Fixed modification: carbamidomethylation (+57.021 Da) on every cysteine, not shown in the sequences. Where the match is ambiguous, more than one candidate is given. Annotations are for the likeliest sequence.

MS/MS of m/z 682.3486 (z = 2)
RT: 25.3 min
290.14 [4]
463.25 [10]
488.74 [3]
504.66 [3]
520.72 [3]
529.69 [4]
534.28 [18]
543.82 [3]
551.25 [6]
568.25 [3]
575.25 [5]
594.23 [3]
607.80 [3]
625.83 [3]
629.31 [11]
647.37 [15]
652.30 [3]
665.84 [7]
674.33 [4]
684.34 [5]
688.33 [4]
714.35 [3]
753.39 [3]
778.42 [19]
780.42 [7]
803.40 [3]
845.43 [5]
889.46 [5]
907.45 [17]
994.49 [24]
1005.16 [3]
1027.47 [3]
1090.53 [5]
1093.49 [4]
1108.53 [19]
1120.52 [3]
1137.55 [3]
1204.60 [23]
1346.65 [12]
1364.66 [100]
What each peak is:
m/z 463.25: y4
m/z 534.28: y5 +A
m/z 647.37: y6 +I
m/z 778.42: y7 +M
m/z 907.45: y8 +E
m/z 994.49: y9 +S
m/z 1108.53: y10 +N
m/z 488.74: y9-H2O 2+
m/z 1090.53: y10-H2O
m/z 1204.60: y11-NH3
Peptide candidates:
* AALNSEMIASQTK (0.99)
Formula: C56H98N16O21S | Precursor mass error: +1.0 ppm | Cleavages seen: 7 of 12 | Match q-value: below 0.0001 | Measured neutral mass: 1362.683 Da | Order not shown by the fragments: A1-L3, S10-K13

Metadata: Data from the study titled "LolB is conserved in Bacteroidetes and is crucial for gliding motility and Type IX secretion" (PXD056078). The analysed material came from Flavobacterium johnsoniae. Digestion was done with trypsin. The peptides were measured on timsTOF Pro.